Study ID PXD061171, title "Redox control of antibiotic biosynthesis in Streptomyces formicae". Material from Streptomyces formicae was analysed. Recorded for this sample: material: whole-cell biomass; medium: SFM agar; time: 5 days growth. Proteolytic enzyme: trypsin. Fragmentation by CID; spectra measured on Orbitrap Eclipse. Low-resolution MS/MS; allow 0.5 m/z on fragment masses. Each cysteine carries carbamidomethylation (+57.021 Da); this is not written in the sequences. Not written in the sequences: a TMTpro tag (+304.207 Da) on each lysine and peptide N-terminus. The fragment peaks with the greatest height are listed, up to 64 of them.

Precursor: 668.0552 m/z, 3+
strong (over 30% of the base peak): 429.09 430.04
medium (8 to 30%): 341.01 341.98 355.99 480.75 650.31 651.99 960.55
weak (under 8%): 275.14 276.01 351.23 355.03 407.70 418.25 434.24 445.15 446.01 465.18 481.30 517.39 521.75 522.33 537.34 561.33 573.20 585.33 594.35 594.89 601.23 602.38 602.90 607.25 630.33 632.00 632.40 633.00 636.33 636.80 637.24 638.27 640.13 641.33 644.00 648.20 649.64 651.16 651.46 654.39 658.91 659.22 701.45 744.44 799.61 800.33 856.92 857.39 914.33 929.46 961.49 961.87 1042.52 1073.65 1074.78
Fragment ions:
480.75,y8²⁺
522.33,y4
537.34,y9²⁺
594.89,y10²⁺
602.38,b3
637.24,y5
701.45,b4
929.46,b6
960.55,y8
961.49,y8 M+1
1042.52,b7
1073.65,y9
Peptide call: PEAVIDLPLIDLFSR
ID confidence: 90%
Competing matches: n/a
Modified residues: only the fixed ones | Elemental formula: C87[13C]7H153N19[15N]2O26 | Cleavages seen: 7 of 14 | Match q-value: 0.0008 | Protein's organism: Streptomyces formicae | Precursor neutral mass: 2001.144 Da